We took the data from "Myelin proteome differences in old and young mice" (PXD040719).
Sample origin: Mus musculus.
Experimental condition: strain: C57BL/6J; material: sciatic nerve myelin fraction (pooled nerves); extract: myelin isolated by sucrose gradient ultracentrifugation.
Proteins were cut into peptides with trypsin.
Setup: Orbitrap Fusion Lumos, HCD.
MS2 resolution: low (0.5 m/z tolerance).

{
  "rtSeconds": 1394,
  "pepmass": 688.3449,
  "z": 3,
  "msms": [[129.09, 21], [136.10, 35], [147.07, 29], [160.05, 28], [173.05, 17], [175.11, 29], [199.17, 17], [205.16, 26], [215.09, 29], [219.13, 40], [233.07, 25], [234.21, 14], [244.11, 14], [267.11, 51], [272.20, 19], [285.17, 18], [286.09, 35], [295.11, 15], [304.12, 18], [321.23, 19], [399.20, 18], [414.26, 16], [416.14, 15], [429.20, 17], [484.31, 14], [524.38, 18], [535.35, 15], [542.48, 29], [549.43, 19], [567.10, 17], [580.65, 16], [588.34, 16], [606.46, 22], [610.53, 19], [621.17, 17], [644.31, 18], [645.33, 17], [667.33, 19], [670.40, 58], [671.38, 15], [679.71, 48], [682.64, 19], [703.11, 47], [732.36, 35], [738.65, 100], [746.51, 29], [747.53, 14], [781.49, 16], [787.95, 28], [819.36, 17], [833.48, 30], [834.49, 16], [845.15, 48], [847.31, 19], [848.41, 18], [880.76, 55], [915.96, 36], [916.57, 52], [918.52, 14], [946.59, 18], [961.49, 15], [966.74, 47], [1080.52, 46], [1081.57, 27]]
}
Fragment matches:
ion	m/z
y1 +R	175.11
y3 +SH	399.20
y6 +PHL	746.51
y7 +S	833.48
y8 +L	946.59
y9^2 +H	542.48
y12^2 +YGT	703.11
y13^2 +A	738.65
y14^2 +V	787.95
y15^2 +N	845.15
y16^2 +A	880.76
y17^2 +A	915.96
y18^2 +T	966.74
b2 +MT	233.07
b3 +A	304.12
b6 +ANV	588.34
b2-H2O	215.09
b3-H2O	286.09
a2	205.16
precursor-H2O^3	682.64
immonium Y	136.10
y6 isotope	747.53
y7 isotope	834.49
ID: MTAANVAYGTHLSPHLSHR (secure, 99%)
Modified residues: none
Taxon: Mus musculus
Measured neutral mass: 2062.013 Da